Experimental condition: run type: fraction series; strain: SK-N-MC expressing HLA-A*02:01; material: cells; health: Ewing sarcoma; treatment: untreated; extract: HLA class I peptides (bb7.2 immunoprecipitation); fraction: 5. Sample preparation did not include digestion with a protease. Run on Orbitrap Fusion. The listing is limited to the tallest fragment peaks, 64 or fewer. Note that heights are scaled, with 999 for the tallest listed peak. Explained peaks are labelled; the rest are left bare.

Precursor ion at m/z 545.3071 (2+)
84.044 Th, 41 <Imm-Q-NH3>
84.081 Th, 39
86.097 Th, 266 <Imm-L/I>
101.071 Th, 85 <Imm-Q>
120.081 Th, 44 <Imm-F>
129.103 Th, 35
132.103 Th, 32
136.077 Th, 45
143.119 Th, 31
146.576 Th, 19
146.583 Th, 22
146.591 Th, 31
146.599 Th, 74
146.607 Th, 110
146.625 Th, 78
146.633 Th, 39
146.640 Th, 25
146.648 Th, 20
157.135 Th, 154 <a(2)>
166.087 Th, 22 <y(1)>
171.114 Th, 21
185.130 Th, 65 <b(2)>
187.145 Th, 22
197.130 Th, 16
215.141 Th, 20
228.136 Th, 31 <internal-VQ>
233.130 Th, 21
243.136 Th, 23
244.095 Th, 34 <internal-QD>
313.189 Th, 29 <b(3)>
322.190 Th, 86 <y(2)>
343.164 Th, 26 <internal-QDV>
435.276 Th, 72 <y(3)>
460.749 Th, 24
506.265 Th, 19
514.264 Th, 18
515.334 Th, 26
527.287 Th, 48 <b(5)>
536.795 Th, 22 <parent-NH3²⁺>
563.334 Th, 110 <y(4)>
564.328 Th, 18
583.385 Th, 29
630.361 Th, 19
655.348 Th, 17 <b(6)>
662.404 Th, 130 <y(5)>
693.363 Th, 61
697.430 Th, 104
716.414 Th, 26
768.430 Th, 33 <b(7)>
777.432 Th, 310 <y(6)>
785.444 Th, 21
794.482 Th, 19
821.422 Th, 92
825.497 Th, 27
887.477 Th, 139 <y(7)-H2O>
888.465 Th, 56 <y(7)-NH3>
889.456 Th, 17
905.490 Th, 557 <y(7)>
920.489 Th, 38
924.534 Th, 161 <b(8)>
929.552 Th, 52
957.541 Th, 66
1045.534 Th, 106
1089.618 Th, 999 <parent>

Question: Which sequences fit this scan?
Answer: ALQDVQIRF [0.99]
Probably mixed in: KVIEINPYL, 2+, precursor 544.82. Ions: y(1) 132.103, y(4) 506.265, b(5) 583.385, b(6) 697.430, b(7) 794.482